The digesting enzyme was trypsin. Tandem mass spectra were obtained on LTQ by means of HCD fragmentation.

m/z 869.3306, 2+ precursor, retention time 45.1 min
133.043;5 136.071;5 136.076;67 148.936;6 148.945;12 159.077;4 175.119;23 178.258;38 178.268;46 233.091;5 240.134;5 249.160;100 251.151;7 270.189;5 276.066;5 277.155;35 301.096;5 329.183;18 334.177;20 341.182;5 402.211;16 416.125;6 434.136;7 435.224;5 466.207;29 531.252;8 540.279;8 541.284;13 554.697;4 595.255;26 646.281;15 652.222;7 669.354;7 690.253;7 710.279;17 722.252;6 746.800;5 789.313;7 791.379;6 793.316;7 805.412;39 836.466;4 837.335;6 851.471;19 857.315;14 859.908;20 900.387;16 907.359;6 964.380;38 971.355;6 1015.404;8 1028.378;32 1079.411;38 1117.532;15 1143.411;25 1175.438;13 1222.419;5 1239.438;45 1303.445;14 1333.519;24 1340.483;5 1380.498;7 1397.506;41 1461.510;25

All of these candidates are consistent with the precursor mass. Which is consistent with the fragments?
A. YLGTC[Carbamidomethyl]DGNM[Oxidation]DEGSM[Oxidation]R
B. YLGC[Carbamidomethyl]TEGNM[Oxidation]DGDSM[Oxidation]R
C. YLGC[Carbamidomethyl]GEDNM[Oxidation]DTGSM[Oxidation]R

A, which is YLGTC[Carbamidomethyl]DGNM[Oxidation]DEGSM[Oxidation]R. Totals of matched b and y ions: 14 for A, 6 for B and 5 for C.

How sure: 99%
Annotated peaks: a2+ at 249.16, imm. Y at 136.08, y11-CH4SO+ at 1239.44, y13-CH4SO+ at 1397.51, y10-CH4SO+ at 1079.41, y9-CH4SO+ at 964.38, b2+ at 277.16, b9+ at 1028.38, y4+ at 466.21, b5+ at 595.26, b10+ at 1143.41, y13+ at 1461.51, y1+ at 175.12, b3+ at 334.18, b6+ at 710.28, y4-CH4SO+ at 402.21, y6-CH4SO+ at 646.28, y11+ at 1303.45, y7+ at 857.32, y5-CH4SO+ at 531.25, y11++ at 652.22, internal GTC[Carbamidomethyl]D at 434.14, y7-CH4SO+ at 793.32, y13-H2O++ at 722.25, y8+ at 971.36, y8-CH4SO+ at 907.36, precursor-CH4SO++ at 837.34, imm. C(cam) at 133.04, y12-CH4SO+ at 1340.48, b4+ at 435.22, internal C[Carbamidomethyl]D at 276.07, internal GT at 159.08